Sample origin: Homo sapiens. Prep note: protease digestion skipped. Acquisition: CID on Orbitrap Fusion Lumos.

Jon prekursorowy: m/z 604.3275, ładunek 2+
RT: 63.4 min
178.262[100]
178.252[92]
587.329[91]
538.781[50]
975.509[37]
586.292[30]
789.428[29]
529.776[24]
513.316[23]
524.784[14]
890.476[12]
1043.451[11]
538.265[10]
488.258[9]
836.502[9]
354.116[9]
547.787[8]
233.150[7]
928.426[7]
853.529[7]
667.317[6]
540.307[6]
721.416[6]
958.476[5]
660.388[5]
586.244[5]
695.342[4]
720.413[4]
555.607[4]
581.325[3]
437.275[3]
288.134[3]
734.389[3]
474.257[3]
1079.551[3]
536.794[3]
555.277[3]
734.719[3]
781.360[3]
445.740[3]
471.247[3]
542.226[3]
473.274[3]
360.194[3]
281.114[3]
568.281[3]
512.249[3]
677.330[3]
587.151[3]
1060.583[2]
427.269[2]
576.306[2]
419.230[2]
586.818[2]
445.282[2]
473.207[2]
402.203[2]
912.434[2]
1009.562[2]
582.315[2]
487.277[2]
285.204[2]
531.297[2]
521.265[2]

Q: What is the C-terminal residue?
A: Leucine or isoleucine, L/I.

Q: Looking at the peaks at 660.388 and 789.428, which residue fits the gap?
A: The gap equals 129.040 and corresponds to glutamate (E), which has a residue mass of 129.043.

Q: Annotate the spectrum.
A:
y2 +TL: 233.15
y3 +W: 419.23
y5 +FE: 695.34
y8 +RLD: 1079.55
b2 +KR: 285.20
b4 +LD: 513.32
b5 +F: 660.39
b6 +E: 789.43
b7 +W: 975.51
b7^2+: 488.26
b8^2+ +T: 538.78
y5-H2O: 677.33
b7-NH3: 958.48
b8-H2O^2+: 529.78

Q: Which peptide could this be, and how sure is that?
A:
* KRLDFEWTL (prob. 99%)

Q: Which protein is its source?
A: Polyunsaturated fatty acid lipoxygenase ALOX12 (ALOX12, P18054), residues 170 to 178.

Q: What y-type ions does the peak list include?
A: y2, y3, y5 and y8.

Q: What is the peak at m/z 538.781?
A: m/z 538.781: b8^2+, the first 8 residues (KRLDFEWT), charge 2+.